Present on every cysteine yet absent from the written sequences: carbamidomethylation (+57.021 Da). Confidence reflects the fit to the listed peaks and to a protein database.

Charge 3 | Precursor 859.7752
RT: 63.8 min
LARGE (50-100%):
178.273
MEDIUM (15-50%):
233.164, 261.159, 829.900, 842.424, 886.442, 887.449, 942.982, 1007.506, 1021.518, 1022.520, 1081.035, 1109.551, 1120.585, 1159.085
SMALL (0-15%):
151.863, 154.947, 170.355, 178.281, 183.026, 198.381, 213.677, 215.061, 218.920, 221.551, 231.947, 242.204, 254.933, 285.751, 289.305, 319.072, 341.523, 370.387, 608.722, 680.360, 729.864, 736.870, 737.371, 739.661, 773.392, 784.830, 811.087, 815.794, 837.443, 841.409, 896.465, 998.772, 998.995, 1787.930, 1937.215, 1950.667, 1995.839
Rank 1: FLVGFELLGEPQRDLTSEQAAEK - 0.90
Mods: none
Chemical formula: C115H181N29O38
Calculated mass: 2576.3122 Da
Mass error: -3.3 ppm
Share of listed intensity explained: 38%
Bond coverage: 8 of 22
Species: Saccharomyces cerevisiae
Observed mass: 2576.304 Da
Stretches of unproven order: F1-L2, G9-E10, P11-K23
Peak annotations:
- y(13)++, 736.87
- y(15)++, 829.90
- y(16)++, 886.44
- y(17)++, 942.98
- y(18)++, 1007.51
- y(19)++, 1081.04
- y(20)++, 1109.55
- y(21)++, 1159.09
- b(2), 261.16
- y(18)-NH3++, 999.00
- a(2), 233.16
- y(13)++ isotope, 737.37

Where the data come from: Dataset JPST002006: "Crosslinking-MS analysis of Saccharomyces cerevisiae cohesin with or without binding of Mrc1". Material from Saccharomyces cerevisiae was analysed. Sample details: material: purified proteins (cohesin, Tof1-Csm3, Chl1); treatment: with Mrc1; extract: size exclusion chromatography crosslink enrichment; fraction: SEC fraction 7. Proteins were cut into peptides with trypsin. Analysis was carried out on Orbitrap Fusion Lumos.